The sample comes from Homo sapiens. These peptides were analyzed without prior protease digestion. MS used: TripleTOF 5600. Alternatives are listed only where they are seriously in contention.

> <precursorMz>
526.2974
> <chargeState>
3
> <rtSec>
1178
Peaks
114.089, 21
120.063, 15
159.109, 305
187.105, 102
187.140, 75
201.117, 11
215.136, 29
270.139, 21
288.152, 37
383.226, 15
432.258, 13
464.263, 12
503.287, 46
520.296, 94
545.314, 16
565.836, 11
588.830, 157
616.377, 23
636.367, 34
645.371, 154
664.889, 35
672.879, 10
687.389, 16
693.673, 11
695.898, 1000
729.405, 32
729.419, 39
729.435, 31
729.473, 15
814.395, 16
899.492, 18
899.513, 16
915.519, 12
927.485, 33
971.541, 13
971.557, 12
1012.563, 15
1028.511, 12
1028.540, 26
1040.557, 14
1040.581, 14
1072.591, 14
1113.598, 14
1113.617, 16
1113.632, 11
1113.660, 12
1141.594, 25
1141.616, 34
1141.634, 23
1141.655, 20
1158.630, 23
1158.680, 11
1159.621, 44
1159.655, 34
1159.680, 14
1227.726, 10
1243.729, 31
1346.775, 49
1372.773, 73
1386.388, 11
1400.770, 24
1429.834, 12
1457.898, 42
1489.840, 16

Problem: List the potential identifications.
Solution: SVTLSTCRGIRGLIT - very strong

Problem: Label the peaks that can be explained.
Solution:
  695.90 y13++
  159.11 a2
  588.83 y11++
  645.37 y12++
  187.11 b2
  520.30 precursor-H2O+++
  1372.77 y13-H2O
  1159.62 y11-NH3
  729.42 b14++
  288.15 b3
  636.37 y12-H2O++
  215.14 y2-H2O
  1158.63 y11-H2O
  270.14 b3-H2O
  545.31 y10++
  687.39 y13-NH3++
  1489.84 y14
  729.47 y7
  120.06 y1
  383.23 b4-H2O
  1072.59 y10-NH3
  971.54 y9-NH3
  464.26 y13+++
  672.88 b13++